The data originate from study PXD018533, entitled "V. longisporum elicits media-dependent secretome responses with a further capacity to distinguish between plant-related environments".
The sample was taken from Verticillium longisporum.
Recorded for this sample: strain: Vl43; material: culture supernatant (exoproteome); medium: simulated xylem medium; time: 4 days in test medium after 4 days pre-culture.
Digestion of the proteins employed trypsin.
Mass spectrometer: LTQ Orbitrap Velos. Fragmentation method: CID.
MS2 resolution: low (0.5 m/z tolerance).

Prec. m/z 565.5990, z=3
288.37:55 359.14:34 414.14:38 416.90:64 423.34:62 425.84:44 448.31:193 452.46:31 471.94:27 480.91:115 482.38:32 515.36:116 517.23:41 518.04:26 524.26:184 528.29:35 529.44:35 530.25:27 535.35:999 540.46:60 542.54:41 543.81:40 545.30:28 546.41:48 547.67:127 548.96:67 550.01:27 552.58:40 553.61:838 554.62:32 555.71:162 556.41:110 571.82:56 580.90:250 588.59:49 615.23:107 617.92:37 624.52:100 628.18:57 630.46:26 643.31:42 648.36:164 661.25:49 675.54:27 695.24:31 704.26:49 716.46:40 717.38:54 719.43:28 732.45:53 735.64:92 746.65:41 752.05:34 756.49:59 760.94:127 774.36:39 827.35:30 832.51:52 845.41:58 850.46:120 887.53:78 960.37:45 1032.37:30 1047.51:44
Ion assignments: y2 288.37, b8++ 423.34, y7++ 425.84, y3 448.31, b9++ 480.91, b10-H2O++ 515.36, b10++ 524.26, b5-H2O 528.29, y4 535.35, b5 546.41, b11++ 580.90, b12-H2O++ 615.23, b12++ 624.52, b6-H2O 643.31, y5 648.36, b6 661.25, y6-H2O 717.38, y13++ 719.43, b14++ 760.94, b7 774.36, b8 845.41, y7 850.46, b9 960.37, b10 1047.51
Suggested sequence: EKGC(+57.02)ADLADSLSC(+57.02)LR (confidence 99%)
Monoisotopic mass: 1693.7764 Da; Precursor error: -0.7 ppm; Backbone bonds with an ion: 11 of 14; Protein match: Carboxylic ester hydrolase (BN1708_010255, A0A0G4KPQ8); Position in protein: 265-279; Species: Verticillium longisporum